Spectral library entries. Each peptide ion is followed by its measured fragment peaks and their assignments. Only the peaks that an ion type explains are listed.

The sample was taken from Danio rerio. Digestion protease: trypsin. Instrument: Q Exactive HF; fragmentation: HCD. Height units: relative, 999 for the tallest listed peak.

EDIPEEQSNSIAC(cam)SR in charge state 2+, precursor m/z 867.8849
(245.076 | 212) <b2>; (422.185 | 76) <y3>; (493.217 | 172) <y4>; (680.306 | 99) <y12-H2O(2+)>; (689.307 | 999) <y12(2+)>; (894.413 | 153) <y8>;
(1022.473 | 194) <y9>; (1151.503 | 106) <y10>; (1377.595 | 270) <y12>
How sure: very strong

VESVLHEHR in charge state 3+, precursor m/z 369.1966
(175.119 | 473) <y1>; (201.124 | 598) <a2>; (289.643 | 740) <y4(2+)>; (312.178 | 407) <y2>; (346.186 | 705) <y5(2+)>; (439.235 | 872) <y7(2+)>;
(441.219 | 479) <y3>; (494.754 | 449) <y8-H2O(2+)>; (503.758 | 511) <y8(2+)>; (578.284 | 999) <y4>; (691.359 | 612) <y5>
How sure: very strong